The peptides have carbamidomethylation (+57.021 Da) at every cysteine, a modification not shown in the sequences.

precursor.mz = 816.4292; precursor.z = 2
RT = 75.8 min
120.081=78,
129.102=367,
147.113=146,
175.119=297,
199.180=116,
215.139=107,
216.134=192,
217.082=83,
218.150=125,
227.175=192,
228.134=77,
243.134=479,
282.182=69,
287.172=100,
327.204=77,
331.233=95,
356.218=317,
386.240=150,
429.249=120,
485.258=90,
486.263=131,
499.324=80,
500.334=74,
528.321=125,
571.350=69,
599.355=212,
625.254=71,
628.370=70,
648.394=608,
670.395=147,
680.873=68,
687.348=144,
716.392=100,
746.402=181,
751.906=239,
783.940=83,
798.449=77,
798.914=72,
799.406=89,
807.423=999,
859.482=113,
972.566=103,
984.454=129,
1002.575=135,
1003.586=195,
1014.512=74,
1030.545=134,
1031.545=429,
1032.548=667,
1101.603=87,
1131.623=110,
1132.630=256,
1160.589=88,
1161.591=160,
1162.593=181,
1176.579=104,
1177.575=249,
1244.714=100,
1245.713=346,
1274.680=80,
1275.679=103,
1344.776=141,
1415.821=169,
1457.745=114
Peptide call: EAANQELLDFVARR
How sure: high, 90%
Monoisotopic mass: 1630.8427 Da; Mass error: +0.7 ppm; Bond coverage: 5 of 13
Fragment assignments:
* 807.423 = precursor-H2O^2+
* 648.394 = y5
* 356.218 = int(ELL)
* 175.119 = y1
* 751.906 = y13^2+
* 746.402 = y6-NH3
* 984.454 = b9
* 1457.745 = b13
* 859.482 = y7-NH3
* 972.566 = y8-NH3
* 716.392 = y12^2+
* 1101.603 = y9-NH3
* 120.081 = imm. F
* 625.254 = b6-H2O
* 680.873 = y11^2+

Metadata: The peptides come from proteins digested with trypsin. Instrument: Orbitrap Exploris 480, HCD.